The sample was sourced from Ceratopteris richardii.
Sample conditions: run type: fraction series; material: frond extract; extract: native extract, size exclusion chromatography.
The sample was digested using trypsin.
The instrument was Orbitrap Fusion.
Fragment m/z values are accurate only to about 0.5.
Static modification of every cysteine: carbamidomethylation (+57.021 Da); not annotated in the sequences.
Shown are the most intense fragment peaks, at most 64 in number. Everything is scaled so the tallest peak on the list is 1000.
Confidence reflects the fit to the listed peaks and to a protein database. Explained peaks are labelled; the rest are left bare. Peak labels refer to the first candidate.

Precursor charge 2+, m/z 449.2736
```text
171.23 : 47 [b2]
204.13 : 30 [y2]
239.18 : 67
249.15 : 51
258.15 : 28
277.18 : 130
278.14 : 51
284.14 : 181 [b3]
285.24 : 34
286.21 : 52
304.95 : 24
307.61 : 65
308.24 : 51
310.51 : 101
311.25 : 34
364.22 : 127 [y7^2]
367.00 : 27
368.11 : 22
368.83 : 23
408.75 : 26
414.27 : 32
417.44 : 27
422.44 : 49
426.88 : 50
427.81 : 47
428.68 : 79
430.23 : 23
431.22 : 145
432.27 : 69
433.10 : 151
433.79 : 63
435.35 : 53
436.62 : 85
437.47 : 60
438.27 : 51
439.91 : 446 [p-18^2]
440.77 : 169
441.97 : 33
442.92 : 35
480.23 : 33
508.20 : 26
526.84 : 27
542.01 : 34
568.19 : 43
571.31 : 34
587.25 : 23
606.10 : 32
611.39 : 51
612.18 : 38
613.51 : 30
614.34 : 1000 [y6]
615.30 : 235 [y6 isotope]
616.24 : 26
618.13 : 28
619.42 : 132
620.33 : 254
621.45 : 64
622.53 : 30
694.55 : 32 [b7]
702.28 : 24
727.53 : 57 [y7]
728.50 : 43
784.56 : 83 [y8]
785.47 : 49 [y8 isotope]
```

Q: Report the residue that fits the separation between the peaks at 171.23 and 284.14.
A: Gap: 112.91 | Match: leucine or isoleucine (L/I) | Residue mass: 113.08

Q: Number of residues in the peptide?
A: 9 residues.

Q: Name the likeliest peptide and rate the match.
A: LGLPIAEGK [fairly confident]